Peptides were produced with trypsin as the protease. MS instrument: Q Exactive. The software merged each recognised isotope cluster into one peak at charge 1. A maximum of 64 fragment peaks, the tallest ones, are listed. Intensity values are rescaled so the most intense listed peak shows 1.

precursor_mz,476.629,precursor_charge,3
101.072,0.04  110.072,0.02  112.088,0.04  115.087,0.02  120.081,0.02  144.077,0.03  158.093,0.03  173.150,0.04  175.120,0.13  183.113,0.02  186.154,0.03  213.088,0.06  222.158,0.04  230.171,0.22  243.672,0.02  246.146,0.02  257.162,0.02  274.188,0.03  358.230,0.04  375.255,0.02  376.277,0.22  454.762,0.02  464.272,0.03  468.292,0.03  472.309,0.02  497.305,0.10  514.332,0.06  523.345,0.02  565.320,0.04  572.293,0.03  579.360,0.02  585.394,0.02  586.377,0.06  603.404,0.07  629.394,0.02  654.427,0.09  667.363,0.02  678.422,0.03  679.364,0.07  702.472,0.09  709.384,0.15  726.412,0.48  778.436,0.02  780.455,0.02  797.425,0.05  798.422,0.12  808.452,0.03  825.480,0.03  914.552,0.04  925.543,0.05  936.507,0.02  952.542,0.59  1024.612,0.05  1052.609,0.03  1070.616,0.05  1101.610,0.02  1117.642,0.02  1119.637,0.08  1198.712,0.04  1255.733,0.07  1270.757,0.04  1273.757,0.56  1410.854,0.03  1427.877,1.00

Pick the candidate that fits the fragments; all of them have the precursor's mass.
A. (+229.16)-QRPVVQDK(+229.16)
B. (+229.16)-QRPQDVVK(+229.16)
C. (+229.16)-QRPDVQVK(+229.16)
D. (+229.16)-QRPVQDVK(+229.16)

(+229.16)-QRPDVQVK(+229.16), listed as C. Matched fragment ions of the b and y series: 5 for A, 5 for B, 9 for C and 5 for D.

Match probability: 99%
Fragment matches: 101.072 (Q immonium); 112.088 (R-17 immonium); 230.171 (intact tag); 358.230 (b1); 376.277 (y1); 497.305 (b2-17); 514.332 (b2); 585.394 (y3-18); 586.377 (y3-17); 603.404 (y3); 702.472 (y4); 709.384 (b4-17); 726.412 (b4); 808.452 (b5-17); 825.480 (b5); 914.552 (y6); 936.507 (b6-17); 1024.612 (a7); 1052.609 (b7); 1427.877 (parent)